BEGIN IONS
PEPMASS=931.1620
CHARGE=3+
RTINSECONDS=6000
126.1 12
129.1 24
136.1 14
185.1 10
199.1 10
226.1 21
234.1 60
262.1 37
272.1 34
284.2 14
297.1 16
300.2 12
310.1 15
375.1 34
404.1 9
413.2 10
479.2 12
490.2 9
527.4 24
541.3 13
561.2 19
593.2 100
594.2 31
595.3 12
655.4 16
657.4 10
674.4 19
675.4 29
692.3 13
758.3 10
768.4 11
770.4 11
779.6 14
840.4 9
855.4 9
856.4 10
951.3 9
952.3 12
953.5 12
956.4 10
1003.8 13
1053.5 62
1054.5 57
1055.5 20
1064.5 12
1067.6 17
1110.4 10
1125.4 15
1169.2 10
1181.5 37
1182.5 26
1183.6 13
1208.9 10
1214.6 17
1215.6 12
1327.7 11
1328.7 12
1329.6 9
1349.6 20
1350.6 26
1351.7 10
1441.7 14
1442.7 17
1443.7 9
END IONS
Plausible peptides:
- NFIDAIIKEK[Carbamyl]INPAGAPTYVPGEYK, moderate, 65%
- NFIDAIIK[Carbamyl]EKINPAGAPTYVPGEYK, very low, 25%
These differ only in where the modification sits.
Neutral mass: 2790.464 Da
Labelled peaks (first sequence): y2 (310.1), y5 (593.2), y5²⁺ (297.1), y6 (692.3), y7 (855.4), y8 (956.4), y9 (1053.5), y9²⁺ (527.4), y11 (1181.5), y13 (1349.6), y13²⁺ (675.4), b2 (262.1), b3 (375.1), b4 (490.2), b5 (561.2), b6 (674.4), b11 (1328.7), b12 (1442.7), y1-H2O (129.1), b6-NH3 (657.4), a2 (234.1), y4-NH3 or y8²⁺ (479.2), b13²⁺ or b7-NH3 (770.4), Imm-Y (136.1), y5 iso1 (594.2), y11 iso1 (1182.5), b11 iso1 (1329.6), b12 iso1 (1443.7)

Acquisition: Enzyme used for proteolysis: trypsin. Spectra were acquired by HCD fragmentation; the instrument was Orbitrap Fusion. Fragment masses are of low resolution, good to about 0.5 m/z.